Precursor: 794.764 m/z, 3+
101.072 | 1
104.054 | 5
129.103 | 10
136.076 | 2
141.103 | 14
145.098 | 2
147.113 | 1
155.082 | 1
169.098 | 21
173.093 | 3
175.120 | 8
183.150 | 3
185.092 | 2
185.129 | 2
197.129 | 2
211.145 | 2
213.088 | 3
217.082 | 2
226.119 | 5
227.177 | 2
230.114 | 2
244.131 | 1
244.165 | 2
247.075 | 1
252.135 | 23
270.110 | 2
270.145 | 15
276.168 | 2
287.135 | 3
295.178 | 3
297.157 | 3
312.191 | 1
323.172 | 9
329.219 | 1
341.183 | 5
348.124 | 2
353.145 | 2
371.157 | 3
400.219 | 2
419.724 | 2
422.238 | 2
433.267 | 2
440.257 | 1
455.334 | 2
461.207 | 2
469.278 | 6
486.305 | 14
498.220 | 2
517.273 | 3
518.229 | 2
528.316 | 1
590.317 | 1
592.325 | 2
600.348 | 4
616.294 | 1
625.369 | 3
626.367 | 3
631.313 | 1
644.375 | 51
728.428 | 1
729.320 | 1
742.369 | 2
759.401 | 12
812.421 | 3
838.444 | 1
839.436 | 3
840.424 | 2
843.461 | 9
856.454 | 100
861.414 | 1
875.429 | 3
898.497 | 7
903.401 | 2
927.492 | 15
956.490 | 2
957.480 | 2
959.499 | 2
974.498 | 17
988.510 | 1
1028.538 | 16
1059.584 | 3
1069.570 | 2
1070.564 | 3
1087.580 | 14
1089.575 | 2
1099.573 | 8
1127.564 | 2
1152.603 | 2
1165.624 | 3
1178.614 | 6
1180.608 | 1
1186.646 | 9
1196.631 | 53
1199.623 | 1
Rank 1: VKTQGLTDMIVPATAPDGTPITR
Confidence: 98%
Mods: none; Formula: C103H176N28O34S; Calculated mass: 2381.2624 Da; Explained intensity: 84%; Bond coverage: 15 of 22; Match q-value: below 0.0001; Source protein: Leucine-rich repeat domain-containing protein (HMPREF9195_01438, A0AA87NLN1); Location: 29-51; Precursor neutral mass: 2381.270 Da; Order not fixed by the main ion series: V1-T3, Q4-T7, G18-T19, P20-I21
Fragment ions: imm Q 101.072, imm M 104.054, PA-CO internal 141.103, AT-CO internal 145.098, AT-H2O internal 155.082, PA internal 169.098, AT internal 173.093, y1 175.120, PD-CO internal 185.092, VP internal 197.129, b2-NH3 211.145, PD internal 213.088, TD internal 217.082, ATA-H2O internal 226.119, TQ internal 230.114, ATA internal 244.131, DM internal 247.075, PAT-H2O internal 252.135, PDG internal 270.110, PAT internal 270.145, y2 276.168, TQG internal 287.135, b3-NH3 312.191, b3 329.219, PATA internal 341.183, TDM internal 348.124, PDGT internal 371.157, TQGL internal 400.219, y8-H2O^2 419.724, b8^2 422.238, b4-NH3 440.257, LTDM internal 461.207, y4-NH3 469.278, y4 486.305, y6-H2O 626.367, y6 644.375, b7 728.428, y7-NH3 742.369, y7 759.401, y8-H2O 838.444, y8-NH3 839.436, b8 843.461, y8 856.454, y9 927.492, b9-H2O 956.490, b9-NH3 957.480, b9 974.498, b20-H2O^2 988.510, y10 1028.538, a10 1059.584, b10-H2O 1069.570, b10-NH3 1070.564, b10 1087.580, y11 1099.573, y12-H2O 1178.614, b11 1186.646, y12 1196.631

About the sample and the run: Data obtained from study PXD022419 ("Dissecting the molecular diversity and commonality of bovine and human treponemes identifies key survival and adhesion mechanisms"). Experimental condition: material: cell pellet. The proteins had been digested by trypsin. The measurements were made on Q Exactive.